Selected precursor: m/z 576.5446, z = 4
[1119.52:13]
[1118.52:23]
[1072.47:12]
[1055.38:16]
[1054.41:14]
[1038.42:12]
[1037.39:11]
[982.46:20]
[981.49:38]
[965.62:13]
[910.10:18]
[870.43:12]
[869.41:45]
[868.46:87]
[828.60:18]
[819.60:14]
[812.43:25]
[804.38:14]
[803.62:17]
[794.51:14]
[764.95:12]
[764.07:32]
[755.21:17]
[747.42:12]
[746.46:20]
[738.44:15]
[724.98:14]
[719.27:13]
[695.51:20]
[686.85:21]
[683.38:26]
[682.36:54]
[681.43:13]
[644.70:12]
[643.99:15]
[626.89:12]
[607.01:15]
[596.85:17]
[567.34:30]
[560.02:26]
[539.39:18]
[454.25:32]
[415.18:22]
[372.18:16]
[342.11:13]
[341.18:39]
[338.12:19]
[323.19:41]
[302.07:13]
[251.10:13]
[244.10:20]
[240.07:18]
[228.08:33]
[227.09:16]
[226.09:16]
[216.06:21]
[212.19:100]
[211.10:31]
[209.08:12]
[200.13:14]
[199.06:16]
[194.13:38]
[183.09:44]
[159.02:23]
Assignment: LNEQYEHASIHLWDLLEGK(+8)
Estimated confidence: 99%
Not ruled out: -
PTMs: a heavy SILAC label on K19
Formula: C98[13C]6H155N25[15N]2O32
Explained intensity: 57%
From protein: Caprin-1 (CAPRIN1, Q14444)
Location: 203-221
Precursor neutral mass: 2302.149 Da
Order not shown by the fragments: L1-N2, E3-Q4, A8-S9, G18-K19
Peaks accounted for:
m/z 212.19: y_2+
m/z 341.18: y_3+
m/z 454.25: y_4+
m/z 567.34: y_5+
m/z 682.36: y_6+
m/z 868.46: y_7+
m/z 981.49: y_8+
m/z 1118.52: y_9+
m/z 560.02: y_9++
m/z 695.51: y_12++
m/z 764.07: y_13++
m/z 828.60: y_14++
m/z 910.10: y_15++
m/z 1038.42: y_17++
m/z 228.08: b_2+
m/z 1072.47: b_9+
m/z 194.13: y_2-H2O+
m/z 323.19: y_3-H2O+
m/z 819.60: y_14-H2O++
m/z 211.10: b_2-NH3+
m/z 1054.41: b_9-H2O+
m/z 159.02: imm W
m/z 683.38: y_6+ 13C
m/z 869.41: y_7+ 13C
m/z 982.46: y_8+ 13C
m/z 1119.52: y_9+ 13C

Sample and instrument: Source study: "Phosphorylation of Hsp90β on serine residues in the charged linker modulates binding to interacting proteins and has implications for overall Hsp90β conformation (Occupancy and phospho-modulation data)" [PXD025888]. Sampled organism(s): Homo sapiens. Run on Orbitrap Fusion. Fragment m/z values are accurate only to about 0.5.